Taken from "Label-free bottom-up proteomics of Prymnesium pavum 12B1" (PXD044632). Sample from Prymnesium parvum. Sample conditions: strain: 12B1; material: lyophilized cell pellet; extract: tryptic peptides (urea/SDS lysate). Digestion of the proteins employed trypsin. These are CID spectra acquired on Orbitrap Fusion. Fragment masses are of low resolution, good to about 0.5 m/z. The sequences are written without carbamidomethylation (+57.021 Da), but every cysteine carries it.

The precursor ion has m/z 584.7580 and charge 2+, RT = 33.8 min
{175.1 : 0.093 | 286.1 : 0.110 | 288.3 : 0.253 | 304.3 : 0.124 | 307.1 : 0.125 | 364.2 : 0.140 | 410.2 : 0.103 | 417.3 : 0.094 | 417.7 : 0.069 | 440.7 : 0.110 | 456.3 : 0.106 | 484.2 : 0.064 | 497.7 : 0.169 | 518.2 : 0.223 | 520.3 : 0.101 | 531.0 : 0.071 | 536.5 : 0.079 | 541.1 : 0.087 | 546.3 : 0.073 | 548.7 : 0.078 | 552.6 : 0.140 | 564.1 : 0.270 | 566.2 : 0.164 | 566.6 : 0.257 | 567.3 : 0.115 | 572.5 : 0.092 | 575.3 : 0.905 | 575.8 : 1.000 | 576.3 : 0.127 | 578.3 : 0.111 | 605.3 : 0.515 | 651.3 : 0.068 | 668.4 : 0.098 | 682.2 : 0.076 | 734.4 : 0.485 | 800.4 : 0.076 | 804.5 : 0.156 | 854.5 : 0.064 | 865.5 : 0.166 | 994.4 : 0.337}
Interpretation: SSEMESTEIR
Estimated probability: 0.99
Modifications: none | Calculated monoisotopic mass: 1167.5078 Da | Matched intensity: 51% | Bond coverage: 7 of 9 | Residues the ladder does not order: I9-R10
Assignments: {"y2 +IR": 288.3, "y3 +E": 417.3, "y4 +T": 518.2, "y5 +S": 605.3, "y6 +E": 734.4, "y7 +M": 865.5, "y8 +E": 994.4, "y8^2+": 497.7, "b5": 564.1, "b6 +S": 651.3, "b3-H2O": 286.1, "b5-H2O": 546.3, "b2 or y1": 175.1, "precursor-H2O^2+": 575.8}